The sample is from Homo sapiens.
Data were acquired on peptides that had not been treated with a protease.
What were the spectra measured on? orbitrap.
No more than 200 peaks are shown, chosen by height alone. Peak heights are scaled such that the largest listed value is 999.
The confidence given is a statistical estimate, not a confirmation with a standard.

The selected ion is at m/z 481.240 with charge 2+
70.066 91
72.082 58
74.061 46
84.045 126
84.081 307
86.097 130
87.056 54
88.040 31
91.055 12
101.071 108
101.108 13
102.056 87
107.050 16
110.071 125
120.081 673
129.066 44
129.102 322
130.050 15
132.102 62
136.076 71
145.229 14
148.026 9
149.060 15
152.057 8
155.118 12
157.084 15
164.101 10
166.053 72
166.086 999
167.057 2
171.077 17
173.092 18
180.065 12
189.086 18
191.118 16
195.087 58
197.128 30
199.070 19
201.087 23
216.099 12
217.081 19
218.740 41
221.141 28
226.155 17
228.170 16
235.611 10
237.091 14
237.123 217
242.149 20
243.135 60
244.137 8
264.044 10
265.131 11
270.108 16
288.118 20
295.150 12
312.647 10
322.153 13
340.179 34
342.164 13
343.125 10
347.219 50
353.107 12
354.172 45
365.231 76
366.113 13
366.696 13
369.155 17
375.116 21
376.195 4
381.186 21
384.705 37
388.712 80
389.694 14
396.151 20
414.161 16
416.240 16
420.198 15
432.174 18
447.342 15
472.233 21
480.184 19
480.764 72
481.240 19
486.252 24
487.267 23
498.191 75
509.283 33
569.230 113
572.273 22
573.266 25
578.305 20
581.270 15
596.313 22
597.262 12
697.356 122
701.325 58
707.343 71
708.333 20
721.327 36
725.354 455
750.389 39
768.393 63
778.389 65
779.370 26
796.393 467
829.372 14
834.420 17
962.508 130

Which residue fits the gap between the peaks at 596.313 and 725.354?
The gap is 129.041, which matches glutamate (E), residue mass 129.043.

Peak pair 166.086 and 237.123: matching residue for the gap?
Observed 71.037, residue mass 71.037, matched to alanine (A).

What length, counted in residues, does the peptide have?
A total of 9 residues.

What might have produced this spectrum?
#1 KVHGSSEAF (99%)

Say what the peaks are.
166.086 y1, 120.081 immonium F, 796.393 b8, 725.354 b7, 84.081 immonium K-17, 237.123 y2, 84.045 immonium E-18, 110.071 immonium H, 102.056 immonium E, 365.231 b3, 707.343 b7-18, 778.389 b8-18, 72.082 immonium V, 195.087 int. HG, 347.219 b3-18, 354.172 b7-18(2+), 509.283 b5, 779.370 b8-17, 201.087 int. EA, 596.313 b6, 381.186 int. VHGS, 472.233 prec-18(2+), 578.305 b6-18, 708.333 b7-17, 288.118 int. SEA, 199.070 int. SE-18, 217.081 int. SE, 481.240 prec(2+), 173.092 int. EA-28, 189.086 int. SE-28, 270.108 int. SEA-18, 228.170 b2, 389.694 b8-18(2+), 101.108 a1